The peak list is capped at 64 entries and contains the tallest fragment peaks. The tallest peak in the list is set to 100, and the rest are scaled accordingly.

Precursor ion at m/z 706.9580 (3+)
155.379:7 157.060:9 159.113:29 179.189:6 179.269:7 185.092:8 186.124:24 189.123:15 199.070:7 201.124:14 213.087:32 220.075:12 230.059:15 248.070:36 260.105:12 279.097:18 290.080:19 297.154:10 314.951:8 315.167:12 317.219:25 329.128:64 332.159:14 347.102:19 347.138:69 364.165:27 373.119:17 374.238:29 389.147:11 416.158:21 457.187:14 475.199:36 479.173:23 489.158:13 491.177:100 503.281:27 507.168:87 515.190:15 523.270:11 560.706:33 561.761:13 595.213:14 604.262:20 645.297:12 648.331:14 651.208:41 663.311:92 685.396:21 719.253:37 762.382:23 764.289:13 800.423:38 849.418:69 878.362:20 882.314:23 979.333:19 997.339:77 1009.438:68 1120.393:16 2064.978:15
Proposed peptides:
* C(+57.02)SVC(+57.02)PDYDLC(+57.02)SVC(+57.02)EGKGL | 99%
Modified residues: carbamidomethylation on C1, carbamidomethylation on C4, carbamidomethylation on C10 and carbamidomethylation on C13; Formula: C85H135N23O32S4; Calculated monoisotopic mass: 2117.8526 Da; Mass error: -0.2 ppm; Explained intensity: 79%; Cleavages seen: 14 of 17; Protein match: Sequestosome-1 (SQSTM1, Q13501); Cleavage: one end was not made by the enzyme; Residues whose order the peaks leave open: C1-S2, P5-D6, G17-L18
Fragment matches: 491.177 (int PDYD), 663.311 (y6), 507.168 (b4), 997.339 (b8), 347.138 (b3), 849.418 (y8), 1009.438 (y9), 329.128 (b3-18), 719.253 (b6), 248.070 (b2), 475.199 (int C(+57.02)EGK), 213.087 (int PD), 159.113 (y3^2), 374.238 (y4), 503.281 (y5), 317.219 (y3), 186.124 (int GK), 479.173 (a4), 762.382 (y7), 882.314 (b7), 604.262 (int PDYDL), 878.362 (y15-17^2), 979.333 (b8-18), 290.080 (int C(+57.02)E), 347.102 (int C(+57.02)EG), 279.097 (int DY), 373.119 (int C(+57.02)PD), 189.123 (y2), 230.059 (b2-18), 332.159 (y6^2), 489.158 (b4-18), 561.761 (y10^2), 764.289 (int PDYDLC(+57.02)), 260.105 (int VC(+57.02)), 645.297 (y6-18), 220.075 (a2), 315.167 (int EGK), 389.147 (int DLC(+57.02)), 297.154 (int EGK-18), 185.092 (int PD-28)

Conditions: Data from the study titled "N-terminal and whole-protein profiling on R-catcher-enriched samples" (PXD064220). Derived from Homo sapiens. The study purifies N-terminally arginylated proteins and their interacting partners from human cell lines (HMEC and T-47D) using the R-catcher affinity reagent. The enriched proteins are profiled by N-terminomics and whole-protein proteomics. These runs are the whole-protein (global) analysis, split into high-pH reversed-phase fractions across four samples. Recorded for this sample: material: cell line lysate, R-catcher-enriched proteins; treatment: R-catcher pull-down (N-terminal arginylation binder); extract: whole-protein tryptic digest, high-pH RPLC fractionated; fraction: high-pH fraction 08. Digest: trypsin. MS instrument: Q Exactive | fragmentation: HCD.